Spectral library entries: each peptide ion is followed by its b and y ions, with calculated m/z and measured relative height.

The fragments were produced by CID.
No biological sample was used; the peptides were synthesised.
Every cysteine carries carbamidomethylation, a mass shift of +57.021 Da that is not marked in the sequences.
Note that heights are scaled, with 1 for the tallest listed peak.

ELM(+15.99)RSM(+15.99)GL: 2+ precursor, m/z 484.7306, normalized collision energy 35
189.1234[1.000] "y2+",243.1339[0.069] "b2+",336.1588[0.276] "y3+",363.6673[0.155] "y6++",390.1693[0.121] "b3+",419.1833[0.190] "b7++",420.2093[0.086] "y7++",423.1908[0.224] "y4+",
546.2704[0.052] "b4+",579.2919[0.569] "y5+",633.3025[0.052] "b5+",726.3273[0.259] "y6+",780.3379[0.155] "b6+",837.3593[0.052] "b7+"

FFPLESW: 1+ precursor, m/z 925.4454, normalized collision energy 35
392.1969[0.010] "b3+",421.1718[0.020] "y3+",505.2809[0.030] "b4+",631.3086[1.000] "y5+",634.3235[0.170] "b5+",721.3555[0.210] "b6+"

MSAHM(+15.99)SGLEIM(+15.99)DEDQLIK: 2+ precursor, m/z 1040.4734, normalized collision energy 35
373.2809[0.050] "y3+",427.1758[0.020] "b4+",501.3395[0.120] "y4+",537.2413[0.050] "b10++",574.2112[0.390] "b5+",610.7590[0.180] "b11++",616.3665[0.070] "y5+",661.2432[0.040] "b6+",
718.2647[0.030] "b7+",732.7938[0.010] "b13++",745.4091[0.260] "y6+",753.8715[0.040] "y13++",827.3892[0.020] "y14++",831.3488[0.180] "b8+",854.3366[0.110] "b15++",860.4360[0.120] "y7+",
895.9186[0.270] "y15++",910.8786[0.280] "b16++",931.4371[0.110] "y16++",960.3914[0.200] "b9+",967.4207[0.230] "b17++",974.9532[0.290] "y17++",1007.4714[1.000] "y8+",1073.4755[0.200] "b10+",
1120.5554[0.240] "y9+",1220.5109[0.060] "b11+",1249.5980[0.250] "y10+",1335.5377[0.220] "b12+",1362.6821[0.110] "y11+",1419.7036[0.210] "y12+",1464.5803[0.100] "b13+",1506.7356[0.510] "y13+",
1579.6073[0.140] "b14+",1653.7710[0.210] "y14+",1707.6659[0.030] "b15+",1820.7500[0.040] "b16+",1933.8340[0.010] "b17+"

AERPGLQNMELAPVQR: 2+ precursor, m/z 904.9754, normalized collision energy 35
303.1775[0.020] "y2+",357.1881[0.160] "b3+",402.2459[0.020] "y3+",499.2987[0.280] "y4+",511.2623[0.020] "b5+",529.2766[0.020] "y9++",570.3358[0.180] "y5+",620.3112[0.020] "b11++",
624.3464[0.060] "b6+",683.4199[0.460] "y6+",704.3561[0.040] "b13++",726.8850[0.160] "y13++",752.4050[0.080] "b7+",753.8903[0.060] "b14++",804.9355[1.000] "y14++",812.4625[0.160] "y7+",
866.4479[0.080] "b8+",869.4568[0.100] "y15++",943.5030[0.120] "y8+",997.4884[0.060] "b9+",1057.5459[0.200] "y9+",1126.5310[0.440] "b10+",1185.6045[0.100] "y10+",1239.6150[0.160] "b11+",
1298.6885[0.060] "y11+",1310.6521[0.600] "b12+",1355.7100[0.040] "y12+",1452.7628[0.640] "y13+",1506.7733[0.100] "b14+",1634.8319[0.220] "b15+"

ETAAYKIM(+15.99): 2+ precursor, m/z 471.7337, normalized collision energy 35
166.0532[0.080] "y1+",231.0975[0.040] "b2+",279.1373[0.070] "y2+",302.1347[0.020] "b3+",321.1700[0.020] "y5++",356.6885[0.180] "y6++",373.1718[0.030] "b4+",389.2107[0.010] "b7++",
407.2323[1.000] "y3+",536.2351[0.020] "b5+",570.2956[0.620] "y4+",641.3327[0.140] "y5+",712.3698[0.130] "y6+",777.4141[0.040] "b7+"

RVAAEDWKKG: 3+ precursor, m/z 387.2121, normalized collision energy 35
199.6292[0.090] "b4++",204.1343[0.070] "y2+",256.1768[0.040] "b2+",259.6579[1.000] "y4++",264.1505[0.010] "b5++",317.1714[0.380] "y5++",321.6639[0.020] "b6++",327.2139[0.210] "b3+",
332.2292[0.150] "y3+",381.6927[0.190] "y6++",398.2510[0.360] "b4+",414.7036[0.020] "b7++",417.2112[0.040] "y7++",452.7298[0.050] "y8++",478.7511[0.070] "b8++",502.2640[0.040] "y9++",
518.3085[0.120] "y4+",527.2936[0.300] "b5+",542.7985[0.070] "b9++",633.3355[0.120] "y5+",642.3206[0.500] "b6+",762.3781[0.020] "y6+",828.3999[0.020] "b7+"

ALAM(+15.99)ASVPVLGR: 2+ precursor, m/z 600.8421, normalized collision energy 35
185.1284[0.020] "b2+",232.1404[0.060] "y2+",256.1656[0.030] "b3+",345.2245[0.060] "y3+",364.2267[0.010] "y7++",399.7452[0.020] "y8++",403.2010[0.120] "b4+",444.2929[0.050] "y4+",
473.2629[0.120] "y9++",474.2381[0.130] "b5+",508.7815[0.360] "y10++",541.3456[1.000] "y5+",561.2701[0.100] "b6+",565.3235[0.050] "y11++",640.4141[0.170] "y6+",660.3385[0.240] "b7+",
727.4461[0.340] "y7+",757.3913[0.070] "b8+",798.4832[0.300] "y8+",856.4597[0.020] "b9+",945.5186[0.070] "y9+",969.5438[0.060] "b10+",1016.5557[0.030] "y10+"

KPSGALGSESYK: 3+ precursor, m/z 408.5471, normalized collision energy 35
147.1128[0.015] "y1+",157.0972[0.015] "b3++",199.1077[0.015] "y3++",226.1550[0.044] "b2+",263.6290[0.441] "y4++",277.6685[0.265] "b6++",306.1792[0.147] "b7++",307.1450[0.162] "y5++",
310.1761[0.029] "y2+",313.1870[0.015] "b3+",335.6558[0.515] "y6++",349.6952[0.103] "b8++",370.2085[0.044] "b4+",392.1978[0.162] "y7++",397.2082[1.000] "y3+",441.2456[0.735] "b5+",
457.7325[0.044] "b10++",499.7431[0.015] "y10++",526.2507[0.147] "y4+",539.2642[0.177] "b11++",548.2695[0.471] "y11++",554.3297[0.412] "b6+",611.3511[0.074] "b7+",613.2828[0.162] "y5+",
670.3043[0.456] "y6+"

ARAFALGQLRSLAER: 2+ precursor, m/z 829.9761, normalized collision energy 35
488.2827[0.012] "y4+",542.8223[0.038] "b10++",575.3148[0.062] "y5+",586.3384[0.012] "b11++",630.3722[0.025] "b6+",642.8804[0.025] "b12++",678.3989[0.175] "b13++",680.8884[0.012] "y12++",
687.3937[0.062] "b7+",716.4070[0.025] "y13++",742.9202[1.000] "b14++",815.4523[0.038] "b8+",928.5363[0.025] "b9+",1029.5800[0.012] "y9+",1084.6375[0.038] "b10+",1355.7906[0.062] "b13+",
1484.8333[0.300] "b14+"

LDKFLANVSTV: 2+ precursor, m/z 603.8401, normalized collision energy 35
219.1339[0.174] "y2+",229.1183[0.058] "b2+",306.1660[0.304] "y3+",357.2133[0.087] "b3+",401.7265[0.043] "b7++",405.2344[0.130] "y4+",451.2607[0.058] "b8++",489.7846[0.029] "y9++",
494.7767[0.043] "b9++",504.2816[0.145] "b4+",519.2773[0.362] "y5+",545.3006[0.652] "b10++",547.2980[0.029] "y10++",590.3144[0.522] "y6+",617.3657[0.739] "b5+",688.4028[0.580] "b6+",
703.3985[0.116] "y7+",802.4457[0.362] "b7+",850.4669[0.116] "y8+",901.5142[1.000] "b8+",978.5618[0.087] "y9+",988.5462[0.333] "b9+",1089.5939[0.087] "b10+"

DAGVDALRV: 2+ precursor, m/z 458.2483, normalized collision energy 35
187.0713[0.160] "b2+",244.0928[0.170] "b3+",274.1874[0.120] "y2+",343.1612[0.560] "b4+",365.2163[0.070] "y7++",387.2714[0.130] "y3+",399.7089[0.590] "b8++",400.7349[0.040] "y8++",
529.2253[0.060] "b6+",573.3355[1.000] "y5+",642.3093[0.080] "b7+",672.4039[0.060] "y6+",729.4254[0.290] "y7+",798.4105[0.160] "b8+"

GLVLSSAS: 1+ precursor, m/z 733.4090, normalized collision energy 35
270.1812[0.040] "b3+",383.2653[0.070] "b4+",464.2351[0.070] "y5+",470.2973[0.090] "b5+",557.3293[0.250] "b6+",563.3035[0.120] "y6+",628.3665[1.000] "b7+",676.3876[0.310] "y7+"